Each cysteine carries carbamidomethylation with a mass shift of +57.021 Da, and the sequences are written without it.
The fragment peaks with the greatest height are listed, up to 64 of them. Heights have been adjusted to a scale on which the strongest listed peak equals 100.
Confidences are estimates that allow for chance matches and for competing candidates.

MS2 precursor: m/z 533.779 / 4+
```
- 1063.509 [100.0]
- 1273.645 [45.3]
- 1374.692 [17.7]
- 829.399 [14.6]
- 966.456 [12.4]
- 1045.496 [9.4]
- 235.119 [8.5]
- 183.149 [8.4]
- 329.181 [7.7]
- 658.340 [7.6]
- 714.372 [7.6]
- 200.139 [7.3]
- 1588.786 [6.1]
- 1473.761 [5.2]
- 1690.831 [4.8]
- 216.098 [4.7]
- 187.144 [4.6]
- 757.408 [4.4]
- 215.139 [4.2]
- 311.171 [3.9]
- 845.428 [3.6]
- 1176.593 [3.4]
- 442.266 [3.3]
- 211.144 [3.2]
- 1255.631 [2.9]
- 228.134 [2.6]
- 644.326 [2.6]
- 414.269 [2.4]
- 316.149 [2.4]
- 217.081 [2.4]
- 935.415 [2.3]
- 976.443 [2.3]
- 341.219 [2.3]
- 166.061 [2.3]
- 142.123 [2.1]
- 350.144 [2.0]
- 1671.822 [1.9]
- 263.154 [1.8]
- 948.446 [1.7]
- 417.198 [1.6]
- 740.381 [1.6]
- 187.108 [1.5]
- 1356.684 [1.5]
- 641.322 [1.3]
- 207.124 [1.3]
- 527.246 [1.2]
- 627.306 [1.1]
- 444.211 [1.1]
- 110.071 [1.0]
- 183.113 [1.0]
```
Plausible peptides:
1) KALTEANGDIELAIENM[Oxidation]RK [60%]
Precursor neutral mass: 2131.087 Da
Annotation:
```
- 1063.509 [100.0] = unassigned
- 1273.645 [45.3] = unassigned
- 1374.692 [17.7] = unassigned
- 829.399 [14.6] = unassigned
- 966.456 [12.4] = unassigned
- 1045.496 [9.4] = unassigned
- 235.119 [8.5] = unassigned
- 183.149 [8.4] = unassigned
- 329.181 [7.7] = unassigned
- 658.340 [7.6] = unassigned
- 714.372 [7.6] = unassigned
- 200.139 [7.3] = b(2)
- 1588.786 [6.1] = unassigned
- 1473.761 [5.2] = unassigned
- 1690.831 [4.8] = unassigned
- 216.098 [4.7] = unassigned
- 187.144 [4.6] = unassigned
- 757.408 [4.4] = unassigned
- 215.139 [4.2] = unassigned
- 311.171 [3.9] = unassigned
- 845.428 [3.6] = unassigned
- 1176.593 [3.4] = unassigned
- 442.266 [3.3] = unassigned
- 211.144 [3.2] = unassigned
- 1255.631 [2.9] = b(12)
- 228.134 [2.6] = unassigned
- 644.326 [2.6] = unassigned
- 414.269 [2.4] = b(4)
- 316.149 [2.4] = unassigned
- 217.081 [2.4] = unassigned
- 935.415 [2.3] = unassigned
- 976.443 [2.3] = unassigned
- 341.219 [2.3] = unassigned
- 166.061 [2.3] = unassigned
- 142.123 [2.1] = unassigned
- 350.144 [2.0] = unassigned
- 1671.822 [1.9] = unassigned
- 263.154 [1.8] = b(5)-H2O++
- 948.446 [1.7] = unassigned
- 417.198 [1.6] = unassigned
- 740.381 [1.6] = unassigned
- 187.108 [1.5] = unassigned
- 1356.684 [1.5] = unassigned
- 641.322 [1.3] = unassigned
- 207.124 [1.3] = unassigned
- 527.246 [1.2] = unassigned
- 627.306 [1.1] = unassigned
- 444.211 [1.1] = unassigned
- 110.071 [1.0] = unassigned
- 183.113 [1.0] = b(2)-NH3
```

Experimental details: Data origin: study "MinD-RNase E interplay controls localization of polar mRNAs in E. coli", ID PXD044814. Taxon: Escherichia coli. The sample: strain: chi1488 (minicell-producing); material: minicells (cell poles); extract: anti-GFP pull-down of MS2-GFP-bound RNA, on-bead tryptic digest. Proteins were subjected to digestion with trypsin. Analysis was carried out on Q Exactive Plus. Where isotope peaks gave a fragment's charge, it was converted to its singly charged m/z.